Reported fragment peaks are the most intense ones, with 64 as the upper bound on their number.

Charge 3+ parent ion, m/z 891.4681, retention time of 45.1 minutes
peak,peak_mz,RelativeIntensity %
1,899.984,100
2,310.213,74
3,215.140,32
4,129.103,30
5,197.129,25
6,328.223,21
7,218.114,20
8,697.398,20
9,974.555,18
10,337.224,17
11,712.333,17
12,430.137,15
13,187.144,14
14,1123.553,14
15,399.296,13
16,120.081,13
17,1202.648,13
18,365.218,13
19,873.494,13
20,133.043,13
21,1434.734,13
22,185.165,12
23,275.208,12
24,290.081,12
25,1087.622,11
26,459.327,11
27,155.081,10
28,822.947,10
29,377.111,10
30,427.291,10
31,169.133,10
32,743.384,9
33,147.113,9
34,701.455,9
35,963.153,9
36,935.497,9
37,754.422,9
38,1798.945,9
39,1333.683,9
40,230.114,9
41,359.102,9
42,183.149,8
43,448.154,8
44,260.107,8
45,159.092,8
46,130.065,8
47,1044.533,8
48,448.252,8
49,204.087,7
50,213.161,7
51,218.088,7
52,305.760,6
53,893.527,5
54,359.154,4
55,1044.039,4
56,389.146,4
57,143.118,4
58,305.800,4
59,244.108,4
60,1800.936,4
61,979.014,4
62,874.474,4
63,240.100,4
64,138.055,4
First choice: LTLVC[Carbamidomethyl]ESAPGPITMDLTGDLEALKK
Assignment confidence: 0.99
Formula: C116H198N28O39S2; Calculated mass: 2671.3812 Da; Matched intensity: 69%; Backbone bonds with an ion: 17 of 24; Protein match: Rho GDP-dissociation inhibitor 2 (ARHGDIB, P52566); Position in protein: 72-96; Protein's organism: Homo sapiens
Explained peaks: 129.103 -> y(1)-H2O, 133.043 -> C(cam) immonium, 147.113 -> y(1), 155.081 -> internal PG, 185.165 -> internal LV-CO, 187.144 -> a(2), 197.129 -> b(2)-H2O, 213.161 -> internal LV, 215.140 -> b(2), 260.107 -> internal VC[Carbamidomethyl], 275.208 -> y(2), 290.081 -> internal C[Carbamidomethyl]E, 310.213 -> b(3)-H2O, 328.223 -> b(3), 359.102 -> internal C[Carbamidomethyl]ES-H2O, 365.218 -> internal PGPI, 377.111 -> internal C[Carbamidomethyl]ES, 389.146 -> internal VC[Carbamidomethyl]E, 399.296 -> a(4), 427.291 -> b(4), 459.327 -> y(4), 701.455 -> y(6), 822.947 -> y(15)^2, 873.494 -> y(8), 899.984 -> y(17)^2, 935.497 -> y(18)^2, 974.555 -> y(9), 979.014 -> y(19)^2, 1087.622 -> y(10), 1123.553 -> y(21)^2, 1202.648 -> y(11), 1333.683 -> y(12), 1434.734 -> y(13), 1798.945 -> y(17)

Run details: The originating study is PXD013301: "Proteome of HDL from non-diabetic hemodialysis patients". Organism(s): Homo sapiens. Conditions of this sample: material: HDL from plasma; clinical group: hemodialysis, non-diabetic. The sample was digested using trypsin. Which instrument? Q Exactive.